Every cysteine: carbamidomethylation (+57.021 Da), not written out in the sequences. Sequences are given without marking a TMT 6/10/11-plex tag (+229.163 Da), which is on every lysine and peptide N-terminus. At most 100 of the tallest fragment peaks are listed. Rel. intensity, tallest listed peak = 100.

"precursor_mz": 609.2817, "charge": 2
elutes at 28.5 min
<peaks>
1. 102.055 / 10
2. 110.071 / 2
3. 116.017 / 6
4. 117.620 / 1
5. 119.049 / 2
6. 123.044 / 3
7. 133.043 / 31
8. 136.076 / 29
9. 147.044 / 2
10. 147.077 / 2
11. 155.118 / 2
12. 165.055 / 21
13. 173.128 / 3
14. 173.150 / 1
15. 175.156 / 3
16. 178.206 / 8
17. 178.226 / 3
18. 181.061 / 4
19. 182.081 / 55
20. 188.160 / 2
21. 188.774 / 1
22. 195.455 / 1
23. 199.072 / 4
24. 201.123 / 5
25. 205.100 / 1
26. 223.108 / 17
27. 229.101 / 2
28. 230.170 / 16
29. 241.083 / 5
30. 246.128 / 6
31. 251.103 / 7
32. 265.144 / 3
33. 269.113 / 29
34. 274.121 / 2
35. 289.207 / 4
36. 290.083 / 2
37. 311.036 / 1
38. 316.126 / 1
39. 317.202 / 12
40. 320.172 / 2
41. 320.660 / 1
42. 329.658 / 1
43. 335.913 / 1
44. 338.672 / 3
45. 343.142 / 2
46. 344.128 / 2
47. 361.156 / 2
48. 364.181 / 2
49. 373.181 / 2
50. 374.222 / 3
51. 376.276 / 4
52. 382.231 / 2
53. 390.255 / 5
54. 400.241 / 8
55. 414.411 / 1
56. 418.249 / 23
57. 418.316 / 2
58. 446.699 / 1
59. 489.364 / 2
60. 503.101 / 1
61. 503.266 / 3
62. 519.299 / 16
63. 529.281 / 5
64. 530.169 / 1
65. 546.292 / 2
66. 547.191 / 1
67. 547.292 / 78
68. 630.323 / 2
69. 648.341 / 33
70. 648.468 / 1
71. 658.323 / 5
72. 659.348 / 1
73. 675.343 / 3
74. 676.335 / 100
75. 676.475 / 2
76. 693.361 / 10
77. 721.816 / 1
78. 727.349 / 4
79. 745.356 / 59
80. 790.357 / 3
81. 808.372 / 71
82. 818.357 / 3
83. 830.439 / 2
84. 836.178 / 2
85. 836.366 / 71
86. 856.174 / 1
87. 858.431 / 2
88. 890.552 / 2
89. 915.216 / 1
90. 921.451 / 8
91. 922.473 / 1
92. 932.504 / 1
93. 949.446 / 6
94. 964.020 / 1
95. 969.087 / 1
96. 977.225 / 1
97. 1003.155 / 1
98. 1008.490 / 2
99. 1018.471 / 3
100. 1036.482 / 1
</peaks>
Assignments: 182.081 y1 +Y, 269.113 y2 +S, 317.202 b1 +S, 418.249 b2 +T, 547.292 b3 +E, 676.335 b4 +E, 836.366 b5 +C, 949.446 b6 +L, 1036.482 b7 +S, 251.103 y2-H2O, 400.241 b2-H2O, 529.281 b3-H2O, 658.323 b4-H2O, 818.357 b5-H2O, 1018.471 b7-H2O, 289.207 a1, 390.255 a2, 519.299 a3, 648.341 a4, 808.372 a5, 921.451 a6, 1008.490 a7, 173.128 internal-LS-CO, 201.123 internal-LS, 246.128 internal-CL-CO, 274.121 internal-CL, 290.083 internal-EC, 343.142 internal-CLS-H2O, 361.156 internal-CLS, 102.055 E immonium, 133.043 C(cam) immonium, 136.076 Y immonium, 230.170 tag ion
First choice: STEECLSY (0.99)
Modified residues: only the fixed ones; Elemental formula: C48[13C]4H81N10[15N]O20S; Share of listed intensity explained: 73%; Bonds covered: 7 of 7; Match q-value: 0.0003; Protein match: Sarcoplasmic/endoplasmic reticulum calcium ATPase 1 (Atp2a1, Q8R429); Position in protein: 8-15; Organism: Mus musculus; Observed mass: 1216.549 Da; Residues the ladder does not order: none

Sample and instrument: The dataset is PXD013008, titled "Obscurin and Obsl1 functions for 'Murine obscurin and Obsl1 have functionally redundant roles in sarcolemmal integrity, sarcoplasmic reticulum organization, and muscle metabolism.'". The sample was obtained from Mus musculus. Recorded for this sample: run type: fraction series; material: tibialis anterior muscle. Proteins were subjected to digestion with trypsin. Which instrument and fragmentation? LTQ Orbitrap Elite and HCD.